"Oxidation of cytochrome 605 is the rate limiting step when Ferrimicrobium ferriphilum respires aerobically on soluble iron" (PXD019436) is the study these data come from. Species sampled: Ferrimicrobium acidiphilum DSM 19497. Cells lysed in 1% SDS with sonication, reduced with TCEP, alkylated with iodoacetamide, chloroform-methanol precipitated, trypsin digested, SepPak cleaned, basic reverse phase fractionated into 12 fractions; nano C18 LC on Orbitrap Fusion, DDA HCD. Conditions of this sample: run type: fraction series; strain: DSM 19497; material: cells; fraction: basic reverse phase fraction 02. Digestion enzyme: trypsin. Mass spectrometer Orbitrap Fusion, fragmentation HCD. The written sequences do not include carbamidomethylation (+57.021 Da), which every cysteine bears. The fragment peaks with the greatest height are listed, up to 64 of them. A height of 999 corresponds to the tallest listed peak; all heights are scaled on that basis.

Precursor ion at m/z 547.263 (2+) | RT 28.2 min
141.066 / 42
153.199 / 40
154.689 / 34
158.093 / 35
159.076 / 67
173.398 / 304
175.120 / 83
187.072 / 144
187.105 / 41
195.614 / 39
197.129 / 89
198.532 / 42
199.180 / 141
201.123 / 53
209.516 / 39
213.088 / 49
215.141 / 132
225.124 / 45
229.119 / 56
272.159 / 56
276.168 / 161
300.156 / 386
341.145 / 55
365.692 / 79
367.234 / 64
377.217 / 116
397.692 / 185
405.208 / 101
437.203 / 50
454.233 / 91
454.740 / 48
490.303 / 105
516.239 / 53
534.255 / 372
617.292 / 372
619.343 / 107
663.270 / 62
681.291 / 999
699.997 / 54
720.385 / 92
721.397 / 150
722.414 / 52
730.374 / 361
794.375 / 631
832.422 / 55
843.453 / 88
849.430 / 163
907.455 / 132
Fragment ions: 681.29 = y5, 794.38 = y6, 300.16 = b3, 534.26 = y4, 617.29 = y5-CH4SO, 730.37 = y6-CH4SO, 397.69 = y6 2+, 276.17 = y2, 187.07 = b2, 907.46 = y7, 405.21 = y3, 454.23 = y7 2+, 175.12 = y1, 365.69 = y6-CH4SO 2+, 159.08 = a2, 229.12 = DL internal, 272.16 = a3, 341.15 = y5 2+, 201.12 = DL-CO internal, 516.24 = y4-H2O, 158.09 = y1-NH3
Ranked matches:
1) ADLLM[+15.9949]EETR, almost certain, 99%
Calculated monoisotopic mass: 1092.5121 Da | Bond coverage: 7 of 8 | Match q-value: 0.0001 | Protein's organism: Ferrimicrobium acidiphilum | Observed mass: 1092.511 Da | Order taken from the database: A1-D2
Apparently also in the isolation window: ELETELTTR/2 at m/z 546.28, with 377.22 = y3, 490.30 = y4, 619.34 = y5, 849.43 = y7